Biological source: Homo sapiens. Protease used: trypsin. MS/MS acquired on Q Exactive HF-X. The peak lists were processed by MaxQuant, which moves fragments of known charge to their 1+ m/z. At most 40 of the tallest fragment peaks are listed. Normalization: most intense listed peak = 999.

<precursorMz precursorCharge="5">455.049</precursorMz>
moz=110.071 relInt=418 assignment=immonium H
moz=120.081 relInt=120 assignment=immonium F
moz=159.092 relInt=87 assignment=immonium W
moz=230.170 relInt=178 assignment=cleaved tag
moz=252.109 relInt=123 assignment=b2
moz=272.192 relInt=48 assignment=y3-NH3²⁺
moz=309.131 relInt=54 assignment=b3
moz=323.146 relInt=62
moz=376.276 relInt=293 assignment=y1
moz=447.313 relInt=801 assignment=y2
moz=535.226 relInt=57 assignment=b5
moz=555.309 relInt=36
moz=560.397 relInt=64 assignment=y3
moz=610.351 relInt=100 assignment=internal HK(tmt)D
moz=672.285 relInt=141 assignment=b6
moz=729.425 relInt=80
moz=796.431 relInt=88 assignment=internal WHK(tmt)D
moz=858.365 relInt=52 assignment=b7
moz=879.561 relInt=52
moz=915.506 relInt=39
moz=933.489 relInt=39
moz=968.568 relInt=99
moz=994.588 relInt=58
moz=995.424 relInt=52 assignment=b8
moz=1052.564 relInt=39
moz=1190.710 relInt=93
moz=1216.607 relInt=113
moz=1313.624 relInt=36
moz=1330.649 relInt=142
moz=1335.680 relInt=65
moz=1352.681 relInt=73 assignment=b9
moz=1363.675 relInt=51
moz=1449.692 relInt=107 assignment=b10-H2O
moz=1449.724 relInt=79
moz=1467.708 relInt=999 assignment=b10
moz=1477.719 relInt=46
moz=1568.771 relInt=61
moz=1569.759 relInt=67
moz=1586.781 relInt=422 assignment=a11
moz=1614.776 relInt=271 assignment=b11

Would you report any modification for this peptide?
Yes, record a TMT 6/10/11-plex tag on K9 and a TMT 6/10/11-plex tag on K15.

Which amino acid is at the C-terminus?
K (lysine).

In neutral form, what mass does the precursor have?
Neutral mass = 5 × (m/z − 1.00728) = 2270.209 Da.

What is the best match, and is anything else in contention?
HNGPEHWHK(tmt)DFPIAK(tmt)
Estimated probability: 0.99
Other candidates: none found

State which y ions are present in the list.
y1, y2 and y3.